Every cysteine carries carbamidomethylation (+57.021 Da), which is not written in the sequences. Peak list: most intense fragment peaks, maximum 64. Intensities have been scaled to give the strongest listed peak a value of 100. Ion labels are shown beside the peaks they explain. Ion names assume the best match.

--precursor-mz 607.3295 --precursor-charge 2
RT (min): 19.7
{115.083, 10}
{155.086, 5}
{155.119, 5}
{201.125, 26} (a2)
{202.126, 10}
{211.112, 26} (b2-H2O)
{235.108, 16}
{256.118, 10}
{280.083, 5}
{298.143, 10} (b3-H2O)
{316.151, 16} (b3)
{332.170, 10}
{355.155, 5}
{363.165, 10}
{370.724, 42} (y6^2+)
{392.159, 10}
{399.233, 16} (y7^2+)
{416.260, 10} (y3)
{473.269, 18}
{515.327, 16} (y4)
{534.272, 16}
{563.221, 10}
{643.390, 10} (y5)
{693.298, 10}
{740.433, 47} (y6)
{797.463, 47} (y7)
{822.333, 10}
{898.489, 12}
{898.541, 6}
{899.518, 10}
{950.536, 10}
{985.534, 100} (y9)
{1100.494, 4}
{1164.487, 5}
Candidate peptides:
1. EVSTGPQVIQR - 0.99
Mods: none; Molecular formula: C51H88N16O18; Error: -1.5 ppm; Share of listed intensity explained: 63%; Bond coverage: 7 of 10; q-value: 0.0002; From protein: Protein transport protein SEC23 (LOC101515528, A0A1S2XU25); Residues whose order the peaks leave open: E1-V2, I9-R11

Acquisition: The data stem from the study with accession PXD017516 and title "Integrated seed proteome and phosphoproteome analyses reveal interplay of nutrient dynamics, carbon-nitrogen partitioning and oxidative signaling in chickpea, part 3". Sample from Cicer arietinum. The digesting enzyme was trypsin. The instrument used was TripleTOF 6600.